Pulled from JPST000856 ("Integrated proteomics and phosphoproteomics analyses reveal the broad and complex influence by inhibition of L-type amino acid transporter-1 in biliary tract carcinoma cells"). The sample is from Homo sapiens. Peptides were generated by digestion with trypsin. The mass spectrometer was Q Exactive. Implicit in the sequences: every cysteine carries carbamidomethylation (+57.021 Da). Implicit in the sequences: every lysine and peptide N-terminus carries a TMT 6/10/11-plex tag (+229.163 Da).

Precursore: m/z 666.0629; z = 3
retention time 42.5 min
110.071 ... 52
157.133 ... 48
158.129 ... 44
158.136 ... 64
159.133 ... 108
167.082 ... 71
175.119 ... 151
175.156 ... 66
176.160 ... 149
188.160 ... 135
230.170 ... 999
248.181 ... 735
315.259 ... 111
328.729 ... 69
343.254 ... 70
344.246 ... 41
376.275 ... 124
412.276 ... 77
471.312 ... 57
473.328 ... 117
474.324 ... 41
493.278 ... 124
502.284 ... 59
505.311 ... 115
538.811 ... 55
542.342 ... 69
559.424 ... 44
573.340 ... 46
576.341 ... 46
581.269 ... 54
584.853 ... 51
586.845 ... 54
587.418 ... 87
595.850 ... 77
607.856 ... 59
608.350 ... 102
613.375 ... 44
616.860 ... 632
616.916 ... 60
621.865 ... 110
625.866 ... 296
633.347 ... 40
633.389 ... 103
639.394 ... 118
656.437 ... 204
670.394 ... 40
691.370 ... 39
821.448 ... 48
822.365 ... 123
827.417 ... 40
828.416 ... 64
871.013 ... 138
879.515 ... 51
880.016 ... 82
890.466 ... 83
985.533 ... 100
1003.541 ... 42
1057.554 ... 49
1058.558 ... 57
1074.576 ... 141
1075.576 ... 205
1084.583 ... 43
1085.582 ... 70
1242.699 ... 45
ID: KS[Phospho]PPKADEK
Certainty: fairly confident
Also possible: none in contention
Modified residues: phosphorylation on S2
Formula: C75[13C]16H155N16[15N]4O26P
Theoretical neutral mass: 1995.1577 Da
Share of listed intensity explained: 10%
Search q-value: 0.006
Protein match: Peptidyl-prolyl cis-trans isomerase G (PPIG, Q13427)
Measured neutral mass: 1995.167 Da
Order taken from the database: P4-K5, A6-D7, E8-K9
Peaks accounted for: y2 505.311, a1 559.424, y6 2+ 573.340, b1 587.418, y7 2+ 621.865, precursor-H3PO4 3+ 633.389, b2-H3PO4 656.437, y4 691.370